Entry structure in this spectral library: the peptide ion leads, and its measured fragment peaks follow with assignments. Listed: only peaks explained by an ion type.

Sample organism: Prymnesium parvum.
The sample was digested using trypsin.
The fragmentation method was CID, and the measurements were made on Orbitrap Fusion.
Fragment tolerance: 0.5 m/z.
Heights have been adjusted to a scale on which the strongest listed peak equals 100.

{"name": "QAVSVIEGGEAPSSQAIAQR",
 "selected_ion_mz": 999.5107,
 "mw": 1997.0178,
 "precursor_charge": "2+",
 "peaks": [[282.2, 6, "b3-NH3"], [374.1, 14, "y3"], [468.2, 8, "b5-NH3"], [487.2, 7, "y4"], [558.2, 10, "y5"], [686.2, 10, "y6"], [824.6, 14, "b9-NH3"], [899.9, 13, "y18++"], [957.5, 100, "y9"], [958.5, 28, "y9 13C"], [970.6, 68, "b10"], [971.6, 10, "b10 13C"], [990.5, 28, "parent-H2O++"], [1023.6, 8, "b11-H2O"], [1028.5, 31, "y10"], [1041.6, 15, "b11"], [1139.6, 6, "y11-H2O"], [1271.5, 25, "y13"], [1400.7, 33, "y14"], [1401.6, 15, "y14 13C"], [1494.6, 6, "b16-NH3"], [1513.8, 6, "y15"], [1624.9, 23, "b17"], [1625.9, 12, "b17 13C"]]}
Certainty: confident, 99%